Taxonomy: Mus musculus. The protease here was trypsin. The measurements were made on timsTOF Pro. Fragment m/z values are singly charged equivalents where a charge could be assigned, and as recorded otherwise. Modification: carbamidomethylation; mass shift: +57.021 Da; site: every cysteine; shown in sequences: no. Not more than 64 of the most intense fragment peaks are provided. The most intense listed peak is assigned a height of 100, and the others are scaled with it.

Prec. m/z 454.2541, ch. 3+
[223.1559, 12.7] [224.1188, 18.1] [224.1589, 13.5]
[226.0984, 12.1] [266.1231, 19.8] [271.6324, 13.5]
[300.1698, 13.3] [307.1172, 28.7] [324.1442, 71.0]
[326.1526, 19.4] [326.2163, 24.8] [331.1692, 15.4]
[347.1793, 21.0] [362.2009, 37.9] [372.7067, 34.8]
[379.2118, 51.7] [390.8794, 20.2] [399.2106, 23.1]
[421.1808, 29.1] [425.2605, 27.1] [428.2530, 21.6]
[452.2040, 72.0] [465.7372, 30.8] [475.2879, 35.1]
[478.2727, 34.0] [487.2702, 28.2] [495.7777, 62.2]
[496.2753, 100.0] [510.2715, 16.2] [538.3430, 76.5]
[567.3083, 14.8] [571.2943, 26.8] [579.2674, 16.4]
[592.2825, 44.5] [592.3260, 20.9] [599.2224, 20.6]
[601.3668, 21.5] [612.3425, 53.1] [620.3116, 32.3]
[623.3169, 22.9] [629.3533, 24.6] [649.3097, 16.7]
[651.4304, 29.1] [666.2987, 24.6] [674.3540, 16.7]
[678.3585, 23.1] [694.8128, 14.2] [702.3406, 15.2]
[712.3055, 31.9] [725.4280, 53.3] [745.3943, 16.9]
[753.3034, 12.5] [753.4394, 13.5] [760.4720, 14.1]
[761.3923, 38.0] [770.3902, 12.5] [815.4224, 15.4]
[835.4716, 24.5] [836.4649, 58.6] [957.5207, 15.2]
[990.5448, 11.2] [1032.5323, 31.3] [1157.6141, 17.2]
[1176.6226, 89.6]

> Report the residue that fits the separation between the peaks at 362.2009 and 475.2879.
gap=113.0870; residue=leucine or isoleucine (L/I); residue mass=113.0841

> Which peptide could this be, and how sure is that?
ALWHQLHINTK
ID confidence: near certain, 99%

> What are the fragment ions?
362.20 y3+
452.20 int WHQ
475.29 y4+
478.27 int LHIN
487.27 y8-NH3++
495.78 y8++
612.34 y5+
725.43 y6+
835.47 y7-H2O+
836.46 y7-NH3+
990.54 y8+
1176.62 y9+